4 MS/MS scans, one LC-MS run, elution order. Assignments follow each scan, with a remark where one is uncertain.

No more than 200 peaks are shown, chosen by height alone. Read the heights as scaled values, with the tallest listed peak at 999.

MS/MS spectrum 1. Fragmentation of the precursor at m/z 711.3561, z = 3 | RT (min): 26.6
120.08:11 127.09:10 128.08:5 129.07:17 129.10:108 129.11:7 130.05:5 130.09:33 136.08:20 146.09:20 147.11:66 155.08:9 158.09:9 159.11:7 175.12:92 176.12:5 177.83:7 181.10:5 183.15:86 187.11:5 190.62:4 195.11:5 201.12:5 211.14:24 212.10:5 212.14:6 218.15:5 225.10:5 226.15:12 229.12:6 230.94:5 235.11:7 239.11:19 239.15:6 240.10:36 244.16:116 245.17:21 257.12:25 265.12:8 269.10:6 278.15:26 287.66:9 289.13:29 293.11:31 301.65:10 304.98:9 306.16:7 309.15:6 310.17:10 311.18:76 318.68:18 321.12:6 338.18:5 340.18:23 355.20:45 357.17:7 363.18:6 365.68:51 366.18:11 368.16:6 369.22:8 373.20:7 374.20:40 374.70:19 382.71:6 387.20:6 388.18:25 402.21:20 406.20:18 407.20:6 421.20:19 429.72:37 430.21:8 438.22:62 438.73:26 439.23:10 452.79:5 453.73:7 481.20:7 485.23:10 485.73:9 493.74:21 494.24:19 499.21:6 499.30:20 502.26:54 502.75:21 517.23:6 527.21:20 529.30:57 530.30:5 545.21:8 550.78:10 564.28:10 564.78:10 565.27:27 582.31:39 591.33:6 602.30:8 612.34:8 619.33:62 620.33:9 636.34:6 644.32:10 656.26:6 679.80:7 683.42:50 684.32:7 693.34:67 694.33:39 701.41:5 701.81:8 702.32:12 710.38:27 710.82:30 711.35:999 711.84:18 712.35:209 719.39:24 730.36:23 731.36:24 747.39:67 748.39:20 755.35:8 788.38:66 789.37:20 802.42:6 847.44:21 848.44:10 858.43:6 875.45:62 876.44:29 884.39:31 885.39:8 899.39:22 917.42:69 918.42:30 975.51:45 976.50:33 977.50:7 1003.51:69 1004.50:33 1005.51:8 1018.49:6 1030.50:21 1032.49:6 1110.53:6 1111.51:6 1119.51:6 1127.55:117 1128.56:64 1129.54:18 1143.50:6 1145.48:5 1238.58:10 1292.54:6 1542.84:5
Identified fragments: none made
Putative peptide: unknown

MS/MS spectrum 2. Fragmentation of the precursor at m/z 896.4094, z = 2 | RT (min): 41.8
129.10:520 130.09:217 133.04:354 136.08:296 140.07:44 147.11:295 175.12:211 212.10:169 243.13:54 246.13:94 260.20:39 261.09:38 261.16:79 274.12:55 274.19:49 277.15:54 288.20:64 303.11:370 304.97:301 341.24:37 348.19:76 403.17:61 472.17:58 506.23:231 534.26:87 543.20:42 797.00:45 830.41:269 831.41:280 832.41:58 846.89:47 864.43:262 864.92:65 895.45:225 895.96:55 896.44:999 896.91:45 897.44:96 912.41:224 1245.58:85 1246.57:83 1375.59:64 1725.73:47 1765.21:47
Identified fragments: none made
Putative peptide: no peptide assigned

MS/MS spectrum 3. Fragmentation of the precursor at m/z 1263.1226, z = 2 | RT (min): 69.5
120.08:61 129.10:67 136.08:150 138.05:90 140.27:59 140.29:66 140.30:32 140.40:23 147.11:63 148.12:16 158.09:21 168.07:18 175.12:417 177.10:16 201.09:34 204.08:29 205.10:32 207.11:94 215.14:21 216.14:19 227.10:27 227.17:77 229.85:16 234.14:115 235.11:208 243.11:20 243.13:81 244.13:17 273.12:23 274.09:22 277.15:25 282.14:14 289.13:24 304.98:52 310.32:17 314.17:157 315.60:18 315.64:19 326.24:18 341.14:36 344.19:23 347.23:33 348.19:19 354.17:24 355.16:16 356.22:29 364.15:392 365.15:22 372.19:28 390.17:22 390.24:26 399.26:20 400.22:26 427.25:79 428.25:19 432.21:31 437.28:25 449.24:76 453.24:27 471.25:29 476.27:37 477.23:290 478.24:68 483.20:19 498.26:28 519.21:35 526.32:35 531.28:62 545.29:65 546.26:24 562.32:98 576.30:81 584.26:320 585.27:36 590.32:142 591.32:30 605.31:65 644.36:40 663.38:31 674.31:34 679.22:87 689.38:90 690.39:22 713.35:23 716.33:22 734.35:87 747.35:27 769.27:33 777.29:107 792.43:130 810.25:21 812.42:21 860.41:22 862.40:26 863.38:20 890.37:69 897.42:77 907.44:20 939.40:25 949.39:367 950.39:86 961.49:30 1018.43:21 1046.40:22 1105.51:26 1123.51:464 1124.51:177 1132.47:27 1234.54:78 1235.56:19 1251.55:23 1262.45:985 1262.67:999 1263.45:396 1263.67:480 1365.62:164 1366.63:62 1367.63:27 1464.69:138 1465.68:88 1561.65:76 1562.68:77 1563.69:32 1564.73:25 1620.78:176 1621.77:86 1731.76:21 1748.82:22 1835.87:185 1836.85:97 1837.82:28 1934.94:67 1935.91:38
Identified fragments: none made
Putative peptide: unknown

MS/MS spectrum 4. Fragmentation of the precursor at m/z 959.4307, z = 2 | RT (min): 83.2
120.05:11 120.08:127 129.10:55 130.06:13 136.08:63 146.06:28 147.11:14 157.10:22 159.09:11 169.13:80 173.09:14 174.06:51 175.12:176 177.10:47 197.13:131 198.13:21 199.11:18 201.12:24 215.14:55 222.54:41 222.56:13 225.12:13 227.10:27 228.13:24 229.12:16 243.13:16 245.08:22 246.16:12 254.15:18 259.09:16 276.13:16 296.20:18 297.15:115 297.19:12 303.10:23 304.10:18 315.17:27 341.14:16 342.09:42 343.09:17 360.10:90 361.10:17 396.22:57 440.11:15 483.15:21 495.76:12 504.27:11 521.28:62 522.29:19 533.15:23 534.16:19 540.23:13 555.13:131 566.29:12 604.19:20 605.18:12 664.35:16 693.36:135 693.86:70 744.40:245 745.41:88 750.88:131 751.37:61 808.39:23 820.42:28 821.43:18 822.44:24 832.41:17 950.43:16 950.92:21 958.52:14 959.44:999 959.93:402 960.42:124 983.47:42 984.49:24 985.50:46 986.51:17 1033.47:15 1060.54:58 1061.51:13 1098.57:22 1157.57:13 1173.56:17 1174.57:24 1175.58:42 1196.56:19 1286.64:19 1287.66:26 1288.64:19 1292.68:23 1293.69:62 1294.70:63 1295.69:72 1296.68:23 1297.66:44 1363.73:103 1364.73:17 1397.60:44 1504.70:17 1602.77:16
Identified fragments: none made
Putative peptide: no confident match

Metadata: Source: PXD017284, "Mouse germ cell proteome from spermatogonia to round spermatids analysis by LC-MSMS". The sample was sourced from Mus musculus. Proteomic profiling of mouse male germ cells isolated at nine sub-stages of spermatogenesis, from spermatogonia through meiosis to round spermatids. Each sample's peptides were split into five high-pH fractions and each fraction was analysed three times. Sample conditions: material: male germ cells; fraction: fraction 1. The proteins had been digested by trypsin. Instrument: Q Exactive HF (fragmentation by HCD).